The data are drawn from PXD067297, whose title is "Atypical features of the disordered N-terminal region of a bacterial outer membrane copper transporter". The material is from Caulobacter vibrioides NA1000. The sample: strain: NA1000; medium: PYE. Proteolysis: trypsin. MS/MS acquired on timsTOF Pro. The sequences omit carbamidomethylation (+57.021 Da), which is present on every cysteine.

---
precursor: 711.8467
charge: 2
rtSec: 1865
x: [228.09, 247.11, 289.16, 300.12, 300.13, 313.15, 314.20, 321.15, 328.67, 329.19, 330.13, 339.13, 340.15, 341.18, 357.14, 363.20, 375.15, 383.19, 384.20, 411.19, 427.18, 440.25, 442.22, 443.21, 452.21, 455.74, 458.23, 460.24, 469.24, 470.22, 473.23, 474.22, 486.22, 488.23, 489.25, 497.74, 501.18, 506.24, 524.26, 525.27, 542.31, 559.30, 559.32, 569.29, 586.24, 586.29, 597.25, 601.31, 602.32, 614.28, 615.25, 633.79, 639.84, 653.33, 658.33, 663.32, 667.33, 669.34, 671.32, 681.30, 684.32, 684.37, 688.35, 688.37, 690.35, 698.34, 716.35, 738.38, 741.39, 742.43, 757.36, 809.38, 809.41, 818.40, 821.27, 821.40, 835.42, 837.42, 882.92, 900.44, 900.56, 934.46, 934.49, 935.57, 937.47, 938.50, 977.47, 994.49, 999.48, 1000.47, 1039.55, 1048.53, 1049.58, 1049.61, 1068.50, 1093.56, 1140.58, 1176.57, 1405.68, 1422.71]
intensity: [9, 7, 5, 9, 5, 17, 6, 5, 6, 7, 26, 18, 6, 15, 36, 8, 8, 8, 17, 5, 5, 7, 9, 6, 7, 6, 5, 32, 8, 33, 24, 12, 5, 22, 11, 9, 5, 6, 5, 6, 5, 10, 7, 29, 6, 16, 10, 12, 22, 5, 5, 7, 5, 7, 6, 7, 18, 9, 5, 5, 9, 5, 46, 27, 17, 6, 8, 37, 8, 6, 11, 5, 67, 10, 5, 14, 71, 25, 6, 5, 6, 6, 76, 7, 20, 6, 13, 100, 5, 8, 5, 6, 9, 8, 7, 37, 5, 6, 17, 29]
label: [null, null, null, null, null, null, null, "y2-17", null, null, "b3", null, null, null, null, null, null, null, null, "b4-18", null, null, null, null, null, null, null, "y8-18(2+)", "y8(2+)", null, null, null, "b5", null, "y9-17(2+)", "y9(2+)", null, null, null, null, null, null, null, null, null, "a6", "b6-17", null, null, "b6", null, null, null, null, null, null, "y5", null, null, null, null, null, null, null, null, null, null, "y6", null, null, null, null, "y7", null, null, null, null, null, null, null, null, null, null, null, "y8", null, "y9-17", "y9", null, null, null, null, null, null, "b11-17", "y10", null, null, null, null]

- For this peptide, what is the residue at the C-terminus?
  Residue: arginine (R).

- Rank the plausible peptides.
  DDVVGQAATDLYR
Confidence: confident